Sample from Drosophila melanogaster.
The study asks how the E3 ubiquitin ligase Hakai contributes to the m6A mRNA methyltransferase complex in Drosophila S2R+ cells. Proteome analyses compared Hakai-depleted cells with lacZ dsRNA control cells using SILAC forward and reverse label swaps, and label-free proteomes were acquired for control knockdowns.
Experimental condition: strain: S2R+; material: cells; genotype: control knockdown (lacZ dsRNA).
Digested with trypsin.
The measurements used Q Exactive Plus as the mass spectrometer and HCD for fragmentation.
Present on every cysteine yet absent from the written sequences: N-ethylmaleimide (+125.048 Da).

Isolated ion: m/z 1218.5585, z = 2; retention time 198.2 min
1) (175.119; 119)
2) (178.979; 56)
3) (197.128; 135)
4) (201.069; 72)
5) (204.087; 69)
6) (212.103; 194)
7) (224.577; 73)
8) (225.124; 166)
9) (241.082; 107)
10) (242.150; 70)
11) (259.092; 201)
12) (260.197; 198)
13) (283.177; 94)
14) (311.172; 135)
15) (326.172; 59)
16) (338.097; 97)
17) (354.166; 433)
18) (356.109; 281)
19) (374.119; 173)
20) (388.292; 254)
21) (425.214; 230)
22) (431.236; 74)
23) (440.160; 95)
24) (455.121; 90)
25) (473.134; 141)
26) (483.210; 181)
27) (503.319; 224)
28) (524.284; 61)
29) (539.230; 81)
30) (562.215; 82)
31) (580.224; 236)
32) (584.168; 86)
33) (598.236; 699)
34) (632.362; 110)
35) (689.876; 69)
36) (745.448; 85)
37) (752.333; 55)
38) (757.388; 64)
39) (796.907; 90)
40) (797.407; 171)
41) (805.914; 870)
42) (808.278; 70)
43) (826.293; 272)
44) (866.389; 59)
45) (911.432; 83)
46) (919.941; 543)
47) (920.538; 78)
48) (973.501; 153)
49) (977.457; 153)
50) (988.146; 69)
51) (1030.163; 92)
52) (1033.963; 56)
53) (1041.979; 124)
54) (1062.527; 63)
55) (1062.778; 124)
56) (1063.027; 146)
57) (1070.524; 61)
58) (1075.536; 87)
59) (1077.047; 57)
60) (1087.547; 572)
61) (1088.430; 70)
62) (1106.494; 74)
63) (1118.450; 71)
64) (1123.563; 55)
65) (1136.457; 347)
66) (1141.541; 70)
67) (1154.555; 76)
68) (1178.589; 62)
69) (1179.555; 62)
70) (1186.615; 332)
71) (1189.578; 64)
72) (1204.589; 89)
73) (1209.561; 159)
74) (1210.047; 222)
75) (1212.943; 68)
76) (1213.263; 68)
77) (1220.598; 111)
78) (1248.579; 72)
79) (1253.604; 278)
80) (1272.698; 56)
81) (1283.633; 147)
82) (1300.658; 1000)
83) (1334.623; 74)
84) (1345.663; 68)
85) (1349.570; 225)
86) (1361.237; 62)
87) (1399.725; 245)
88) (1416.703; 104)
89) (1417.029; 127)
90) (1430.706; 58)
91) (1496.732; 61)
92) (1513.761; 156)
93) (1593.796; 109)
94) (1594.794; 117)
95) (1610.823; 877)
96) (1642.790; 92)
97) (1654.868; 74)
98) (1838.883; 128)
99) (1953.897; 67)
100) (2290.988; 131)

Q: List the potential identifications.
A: [Gln->pyro-Glu]-QLEEDCPNVNVNCLEDKIK
ID confidence: very strong

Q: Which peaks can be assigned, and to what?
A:
  260.197 y2
  388.292 y3
  503.319 y4
  632.362 y5
  745.448 y6
  973.501 y7
  1087.547 y8
  1186.615 y9
  1300.658 y10
  1399.725 y11
  1513.761 y12
  757.388 y12^2
  1610.823 y13
  805.914 y13^2
  1838.883 y14
  919.941 y14^2
  1953.897 y15
  977.457 y15^2
  1041.979 y16^2
  1106.494 y17^2
  225.124 b2
  354.166 b3
  483.210 b4
  598.236 b5
  826.293 b6
  1136.457 b9
  1349.570 b11
  1070.524 y8-NH3
  1283.633 y10-NH3
  1496.732 y12-NH3
  1593.796 y13-NH3
  796.907 y13-H2O^2
  797.407 y13-NH3^2
  911.432 y14-NH3^2
  580.224 b5-H2O
  808.278 b6-H2O
  1118.450 b9-H2O
  197.128 a2
  326.172 a3
  1209.561 prec-H2O^2
  1210.047 prec-NH3^2
  212.103 PN internal
  241.082 EE-H2O internal
  259.092 EE internal
  311.172 PNV internal
  356.109 EED-H2O internal
  374.119 EED internal
  425.214 PNVN internal
  440.160 CPN internal
  455.121 EDC-H2O internal
  473.134 EDC internal
  524.284 PNVNV internal
  539.230 CPNV internal
  1594.794 y13-NH3 13C

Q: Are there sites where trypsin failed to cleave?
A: Missed cleavages: 1; C-terminal to K17.